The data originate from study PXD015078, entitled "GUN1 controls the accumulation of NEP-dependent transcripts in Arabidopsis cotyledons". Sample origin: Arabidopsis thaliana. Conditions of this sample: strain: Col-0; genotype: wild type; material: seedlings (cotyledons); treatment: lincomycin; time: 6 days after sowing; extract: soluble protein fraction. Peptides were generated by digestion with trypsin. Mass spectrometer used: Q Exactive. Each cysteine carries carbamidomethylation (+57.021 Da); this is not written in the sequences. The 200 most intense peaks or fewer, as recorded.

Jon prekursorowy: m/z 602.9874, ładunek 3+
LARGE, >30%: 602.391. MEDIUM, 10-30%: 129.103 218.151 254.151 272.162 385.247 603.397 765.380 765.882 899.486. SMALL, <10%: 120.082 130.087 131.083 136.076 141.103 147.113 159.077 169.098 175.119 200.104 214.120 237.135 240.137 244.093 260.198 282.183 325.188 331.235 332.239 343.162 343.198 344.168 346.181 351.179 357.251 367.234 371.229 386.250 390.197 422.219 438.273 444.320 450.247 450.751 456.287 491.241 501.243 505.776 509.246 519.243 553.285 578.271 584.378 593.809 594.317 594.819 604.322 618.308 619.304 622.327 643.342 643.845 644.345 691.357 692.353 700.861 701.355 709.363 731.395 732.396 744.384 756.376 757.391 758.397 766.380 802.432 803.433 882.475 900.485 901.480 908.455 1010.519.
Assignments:
- 147.113: y1 +K
- 390.197: y3 +NE
- 519.243: y4 +E
- 618.308: y5 +V
- 731.395: y6 +L
- 802.432: y7 +A
- 899.486: y8 +P
- 450.247: y8^2
- 237.135: b2 +VH
- 351.179: b3 +N
- 422.219: b4 +A
- 509.246: b5 +S
- 622.327: b6 +L
- 709.363: b7 +S
- 908.455: b9 +AQ
- 129.103: y1-H2O
- 130.087: y1-NH3
- 1010.519: y9-NH3
- 491.241: b5-H2O
- 691.357: b7-H2O
- 346.181: b7-H2O^2
- 700.861: b14-NH3^2
- 757.391: b15-H2O^2
- 254.151: ASL-H2O internal
- 272.162: ASL internal
- 282.183: PAL internal
- 343.162: VEN internal
- 344.168: VEN internal M+1
- 450.751: y8^2 M+1
- 732.396: y6 M+1
- 803.433: y7 M+1
- 900.485: y8 M+1
Possible identities:
  VHNASLSAQPALVENEK (confidence 99%)
Matched intensity: 36%
Bond coverage: 13 of 16
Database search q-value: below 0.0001
Order not shown by the fragments: V1-H2, A8-Q9, N15-E16